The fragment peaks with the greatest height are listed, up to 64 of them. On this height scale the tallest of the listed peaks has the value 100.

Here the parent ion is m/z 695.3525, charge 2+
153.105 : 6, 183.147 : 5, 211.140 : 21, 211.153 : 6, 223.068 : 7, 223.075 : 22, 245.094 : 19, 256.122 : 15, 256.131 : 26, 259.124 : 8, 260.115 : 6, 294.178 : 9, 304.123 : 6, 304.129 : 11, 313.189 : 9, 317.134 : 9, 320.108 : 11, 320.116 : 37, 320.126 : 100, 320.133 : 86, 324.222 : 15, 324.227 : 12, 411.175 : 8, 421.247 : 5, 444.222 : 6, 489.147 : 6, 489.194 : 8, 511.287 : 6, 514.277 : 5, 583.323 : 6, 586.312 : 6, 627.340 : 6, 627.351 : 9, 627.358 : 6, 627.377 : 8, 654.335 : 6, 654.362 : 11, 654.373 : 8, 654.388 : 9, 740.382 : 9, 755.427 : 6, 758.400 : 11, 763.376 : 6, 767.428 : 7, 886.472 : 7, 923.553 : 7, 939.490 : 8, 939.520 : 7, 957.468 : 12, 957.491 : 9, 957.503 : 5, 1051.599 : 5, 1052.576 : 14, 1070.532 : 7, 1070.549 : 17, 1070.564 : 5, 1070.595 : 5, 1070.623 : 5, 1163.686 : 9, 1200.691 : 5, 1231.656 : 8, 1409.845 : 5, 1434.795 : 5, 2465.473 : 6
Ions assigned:
* 223.075 = y2
* 256.131 = y3-CH4SO
* 304.129 = b3
* 313.189 = int QAL
* 320.126 = y3
* 324.227 = int PLL
* 444.222 = int LMQA
* 514.277 = b5
* 583.323 = int PLLMQ
* 627.351 = b6
* 654.362 = int PLLMQA
* 740.382 = b7-H2O
* 758.400 = b7
* 763.376 = y7
* 886.472 = b8
* 939.490 = b9-H2O
* 957.491 = b9
* 1052.576 = b10-H2O
* 1070.564 = b10
Putative peptide: MATPLLMQALPM(ox)G
Certainty: secure
Mods: oxidation on M12 | Molecular formula: C60H104N14O17S3 | Monoisotopic mass: 1388.6866 Da | Protein: HLA class II histocompatibility antigen gamma chain (CD74, P04233) | Protein positions: 109-121 | Neutral mass: 1388.690 Da | Order taken from the database: M1-T3, P4-L5, M12-G13

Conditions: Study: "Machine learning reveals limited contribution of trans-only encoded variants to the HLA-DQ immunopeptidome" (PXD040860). Origin (species): Homo sapiens. Conditions of this sample: run type: fraction series; strain: IHW09023; material: HLA-homozygous B lymphoblastoid cells; medium: RPMI with 15% fetal bovine serum and sodium pyruvate; extract: HLA-DQ-bound peptides (SPVL3 antibody affinity eluate); fraction: RP-HPLC fraction 26. These are peptides measured without any protease digest. Instrument = TripleTOF 5600.